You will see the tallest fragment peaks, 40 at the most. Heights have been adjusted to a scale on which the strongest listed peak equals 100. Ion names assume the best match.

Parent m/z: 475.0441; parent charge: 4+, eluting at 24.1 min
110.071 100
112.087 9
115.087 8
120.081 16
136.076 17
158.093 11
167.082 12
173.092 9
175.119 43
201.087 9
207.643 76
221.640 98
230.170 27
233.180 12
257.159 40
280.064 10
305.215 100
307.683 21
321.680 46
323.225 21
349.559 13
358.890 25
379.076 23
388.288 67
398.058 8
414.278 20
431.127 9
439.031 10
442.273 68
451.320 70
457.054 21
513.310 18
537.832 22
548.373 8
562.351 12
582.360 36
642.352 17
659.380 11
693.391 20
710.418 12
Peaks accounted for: 451.320 [y1] | 582.360 [y2] | 710.418 [y3] | 442.273 [b1] | 221.640 [b1²⁺] | 513.310 [b2] | 257.159 [b2²⁺] | 642.352 [b3] | 321.680 [b3²⁺] | 537.832 [b4²⁺] | 358.890 [b4³⁺] | 693.391 [y3-NH3] | 414.278 [a1] | 173.092 [int AE-CO] | 201.087 [int AE] | 562.351 [int EK[+304.2071]] | 110.071 [immonium H] | 305.215 [cleaved tag]
Proposed sequence: [+304.2071]-HAEK[+304.2071]IQMK[+304.2071]
Match probability: 0.99
Modified residues: a TMTpro tag on the N-terminus, a TMTpro tag on K4 and a TMTpro tag on K8
Molecular formula: C66[13C]21H148N16[15N]6O21S
Error: +1.9 ppm
Intensity explained: 62%
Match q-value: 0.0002
Protein match: Ribosome biogenesis protein NSA2 homolog (NSA2, O95478)
Location: 55-62
Organism: Homo sapiens
Order taken from the database: none

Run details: The sample comes from Homo sapiens. Recorded for this sample: strain: LNCaP; material: nuclear lysate. Digestion of the proteins employed trypsin. The measurements used Orbitrap Exploris 480 as the mass spectrometer and HCD for fragmentation.